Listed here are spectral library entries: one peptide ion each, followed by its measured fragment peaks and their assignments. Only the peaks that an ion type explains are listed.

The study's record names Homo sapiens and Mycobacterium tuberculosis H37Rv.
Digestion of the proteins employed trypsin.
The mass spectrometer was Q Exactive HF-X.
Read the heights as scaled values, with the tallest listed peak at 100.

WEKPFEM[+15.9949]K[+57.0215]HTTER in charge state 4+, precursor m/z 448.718
102.06 22 imm(E)
110.07 26 imm(H)
120.08 23 imm(F)
159.09 74 imm(W)
175.12 27 y1
322.16 10 y5^2
374.17 11 PFE internal
405.21 19 y3
427.20 13 b3-17
444.21 22 prec-18^4
456.24 10 y7-64^2
488.24 15 y7^2
506.26 31 y4
524.25 8 b4-17
543.75 15 y8-18^2
552.76 14 y8^2
594.29 20 y9-64^2
617.29 8 y9-18^2
626.29 25 y9^2
642.82 71 y10-64^2
643.32 79 y5
665.82 12 y10-18^2
666.32 16 y10-18^2 M+1
674.82 100 y10^2
828.43 9 y6
Reliability: strong

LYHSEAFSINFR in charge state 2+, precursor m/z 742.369
102.06 6 imm(E)
110.07 100 imm(H)
120.08 30 imm(F)
136.07 53 imm(Y)
173.13 11 SI-28 internal
175.12 10 y1
201.12 3 SI internal
225.10 14 HS internal
249.16 9 a2
301.13 10 YH internal
354.14 3 HSE internal
396.20 9 b3-18
414.21 18 b3
436.23 3 y3
501.24 3 b4
595.29 21 y10-18^2
604.29 26 y10^2
636.34 8 y5
783.41 12 y6
854.45 20 y7
983.49 25 y8
1052.51 5 y9-18
1070.53 63 y9
1207.59 9 y10
Reliability: very strong